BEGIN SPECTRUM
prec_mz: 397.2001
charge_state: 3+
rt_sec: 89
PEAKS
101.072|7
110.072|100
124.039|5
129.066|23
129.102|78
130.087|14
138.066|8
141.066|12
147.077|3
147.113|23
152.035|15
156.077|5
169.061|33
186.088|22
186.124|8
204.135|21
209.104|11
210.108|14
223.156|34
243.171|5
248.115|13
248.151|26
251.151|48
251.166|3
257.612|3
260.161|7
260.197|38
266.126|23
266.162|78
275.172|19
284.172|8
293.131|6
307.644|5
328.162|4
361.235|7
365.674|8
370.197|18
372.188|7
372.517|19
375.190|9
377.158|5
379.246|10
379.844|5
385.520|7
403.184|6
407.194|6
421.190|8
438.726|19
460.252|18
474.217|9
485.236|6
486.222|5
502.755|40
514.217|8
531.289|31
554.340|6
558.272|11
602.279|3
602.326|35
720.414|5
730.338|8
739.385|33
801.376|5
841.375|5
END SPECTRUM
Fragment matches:
  147.113 y1 +K
  204.135 y2 +G
  275.172 y3 +A
  460.252 y5 +GQ
  531.289 y6 +A
  602.326 y7 +A
  739.385 y8 +H
  370.197 y8++
  438.726 y9++ +H
  502.755 y11++ +GA
  186.088 b2 +GQ
  730.338 b8
  365.674 b8++
  129.102 y1-H2O
  130.087 y1-NH3
  186.124 y2-H2O
  558.272 y12-NH3++
  169.061 b2-NH3
  129.066 int GA
  209.104 int AH
  266.126 int GAH
  328.162 int AAGQ
  403.184 int GAHH
  101.072 imm. Q
  110.072 imm. H
First choice: GQGAHHAAGQAGK
Assignment confidence: confident
Mods: none | Elemental formula: C48H76N20O16 | Calculated monoisotopic mass: 1188.5748 Da | Mass error: +3.1 ppm | Explained intensity: 57% | Bond coverage: 9 of 12 | Organism: Homo sapiens | Stretches of unproven order: G1-Q2, G3-A4, G9-Q10

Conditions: Material from Homo sapiens was analysed. Recorded for this sample: material: stimulated saliva; extract: LysC and trypsin digest; method: nano-LC C18 reversed phase, Q Exactive HF, top12 DDA HCD. Fragmentation: HCD.